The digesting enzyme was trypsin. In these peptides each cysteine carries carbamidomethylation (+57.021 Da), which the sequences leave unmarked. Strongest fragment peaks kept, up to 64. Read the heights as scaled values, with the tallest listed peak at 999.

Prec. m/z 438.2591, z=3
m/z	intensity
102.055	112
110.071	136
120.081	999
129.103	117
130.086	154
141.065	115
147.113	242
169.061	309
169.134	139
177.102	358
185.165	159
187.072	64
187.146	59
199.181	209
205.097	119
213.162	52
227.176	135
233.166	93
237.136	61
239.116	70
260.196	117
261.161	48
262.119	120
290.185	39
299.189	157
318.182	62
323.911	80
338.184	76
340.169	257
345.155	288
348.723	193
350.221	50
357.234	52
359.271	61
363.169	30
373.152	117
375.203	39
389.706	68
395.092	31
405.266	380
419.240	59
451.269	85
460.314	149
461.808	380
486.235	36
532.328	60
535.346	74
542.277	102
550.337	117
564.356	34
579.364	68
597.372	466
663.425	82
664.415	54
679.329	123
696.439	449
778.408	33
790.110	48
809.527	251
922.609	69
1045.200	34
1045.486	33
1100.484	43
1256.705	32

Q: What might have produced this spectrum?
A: EGGFLLVHTVLK [99%]

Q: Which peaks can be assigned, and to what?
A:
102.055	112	a1
110.071	136	imm H
120.081	999	imm F
129.103	117	y1-H2O
130.086	154	y1-NH3
141.065	115	none
147.113	242	y1
169.061	309	b2-H2O
169.134	139	none
177.102	358	internal GF-CO
185.165	159	none
187.072	64	b2
187.146	59	none
199.181	209	internal LL-CO
205.097	119	internal GF
213.162	52	none
227.176	135	internal LL
233.166	93	internal FL-CO
237.136	61	internal VH
239.116	70	internal HT
260.196	117	y2
261.161	48	internal FL
262.119	120	internal GGF
290.185	39	y5-H2O^2+
299.189	157	y5^2+
318.182	62	internal GFL
323.911	80	none
338.184	76	internal VHT
340.169	257	none
345.155	288	none
348.723	193	y6^2+
350.221	50	internal LVH
357.234	52	none
359.271	61	y3
363.169	30	none
373.152	117	b4-H2O
375.203	39	internal GGFL
389.706	68	none
395.092	31	none
405.266	380	y7^2+
419.240	59	none
451.269	85	internal LVHT
460.314	149	y4
461.808	380	y8^2+
486.235	36	b5-H2O
532.328	60	none
535.346	74	y9^2+
542.277	102	none
550.337	117	none
564.356	34	none
579.364	68	y5-H2O
597.372	466	y5
663.425	82	none
664.415	54	none
679.329	123	none
696.439	449	y6
778.408	33	none
790.110	48	none
809.527	251	y7
922.609	69	y8
1045.200	34	none
1045.486	33	none
1100.484	43	none
1256.705	32	none

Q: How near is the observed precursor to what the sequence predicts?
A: The m/z calculates to 438.2590, so the error is +0.3 ppm.

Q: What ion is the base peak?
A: That's imm F at m/z 120.081, in other words the immonium ion of phenylalanine.

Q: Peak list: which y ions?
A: y1, y2, y3, y4, y5, y6, y7, y8 and y9.